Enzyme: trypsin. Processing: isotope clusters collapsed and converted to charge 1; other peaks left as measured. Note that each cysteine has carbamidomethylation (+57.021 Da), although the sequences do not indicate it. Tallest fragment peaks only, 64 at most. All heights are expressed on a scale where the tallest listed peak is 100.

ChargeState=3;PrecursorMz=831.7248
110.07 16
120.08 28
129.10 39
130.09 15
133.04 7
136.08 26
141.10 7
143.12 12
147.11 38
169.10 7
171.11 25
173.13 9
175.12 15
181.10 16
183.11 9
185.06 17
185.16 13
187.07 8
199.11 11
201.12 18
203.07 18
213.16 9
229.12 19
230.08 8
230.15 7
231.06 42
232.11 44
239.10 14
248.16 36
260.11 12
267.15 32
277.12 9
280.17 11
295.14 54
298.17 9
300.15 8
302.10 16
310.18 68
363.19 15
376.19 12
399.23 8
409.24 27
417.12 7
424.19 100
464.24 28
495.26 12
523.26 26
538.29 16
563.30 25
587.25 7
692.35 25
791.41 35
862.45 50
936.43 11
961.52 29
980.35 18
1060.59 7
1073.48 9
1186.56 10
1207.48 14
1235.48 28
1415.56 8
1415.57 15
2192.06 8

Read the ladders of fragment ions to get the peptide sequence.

Precursor (3+) at m/z 831.7248: neutral mass 2492.153 Da.

Reading the y ions from the C-terminus, with water plus a proton (19.018) as the start:
y1 147.11: +128.09 = K
y2 248.16: +101.05 = T
y3 363.19: +115.03 = D
y4 464.24: +101.05 = T
y5 563.30: +99.06 = V
y6 692.35: +129.05 = E
y7 791.41: +99.06 = V
y8 862.45: +71.04 = A
y9 961.52: +99.07 = V
y10 1060.59: +99.07 = V
y 2192.06: +1131.47 = a stretch of undetermined residues
From the end of the y ladder to the whole peptide (MH+): 301.10 = a gap that fits D + W (order open)

b ions in order from the N-terminus, measured from a proton (1.007):
b2 231.06: +230.05 = maybe D + D
b3 302.10: +71.04 = A
b4 417.12: +115.02 = D
b 980.35: +563.23 = a stretch of undetermined residues
b 1235.48: +255.13 = a stretch of undetermined residues

The complement of y 1060.59 lies 198.10 from b 1235.48: a gap that fits P + T (order open)

Sequence with mass gaps: [230.05 Da]AD[563.23 Da][255.13 Da][198.10 Da]VVAVEVTDTK.

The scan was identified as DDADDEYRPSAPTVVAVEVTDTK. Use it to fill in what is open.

DD weighs 230.054, for the gap of 230.05.
DEYR weighs 563.234, for the gap of 563.23.
PSA weighs 255.122, for the gap of 255.13.
PT weighs 198.100, for the gap of 198.10.
The peptide's calculated mass is 2492.155 Da.

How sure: secure
What each peak is: y1 147.11; y2 248.16; y3 363.19; y4 464.24; y5 563.30; y6 692.35; y7 791.41; y8 862.45; y9 961.52; y10 1060.59; y20 2192.06; b2 231.06; b3 302.10; b4 417.12; b8 980.35; b11 1235.48; y1-H2O 129.10; y1-NH3 130.09; y2-H2O 230.15; b13-H2O 1415.57; a2 203.07; a11 1207.48; internal-PTV-H2O 280.17; internal-PTV 298.17; internal-AVE 300.15; internal-VAVE 399.23; Imm-Y 136.08